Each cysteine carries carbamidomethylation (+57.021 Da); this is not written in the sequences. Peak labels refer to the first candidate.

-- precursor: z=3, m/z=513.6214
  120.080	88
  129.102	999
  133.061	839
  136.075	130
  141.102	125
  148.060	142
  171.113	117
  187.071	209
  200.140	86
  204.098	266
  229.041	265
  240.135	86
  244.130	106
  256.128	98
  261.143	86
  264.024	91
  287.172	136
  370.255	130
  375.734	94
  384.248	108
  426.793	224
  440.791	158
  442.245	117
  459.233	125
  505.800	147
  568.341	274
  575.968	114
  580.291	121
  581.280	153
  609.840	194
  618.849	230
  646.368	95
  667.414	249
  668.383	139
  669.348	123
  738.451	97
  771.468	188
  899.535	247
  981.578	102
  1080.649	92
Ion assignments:
133.061  y1
187.071  y2-NH3
200.140  b2
204.098  y2
256.128  internal ASP
287.172  b3
568.341  b6
609.840  b13-H2O++
618.849  b13++
667.414  b7
668.383  b14++
738.451  b8
981.578  b10
What it could be: {"KASPALVAKDPGTVAN": "99%"}
Calculated monoisotopic mass: 1537.8464 Da
Matched intensity: 39%
Protein's organism: Homo sapiens
Observed mass: 1537.842 Da
Order not shown by the fragments: K1-A2, P4-L6, K9-D10, P11-T13

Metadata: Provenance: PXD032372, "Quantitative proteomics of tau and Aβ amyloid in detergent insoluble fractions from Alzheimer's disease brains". Organism: Homo sapiens. The digest was prepared with Lys-N. MS2 spectra: HCD, acquired on Orbitrap Eclipse.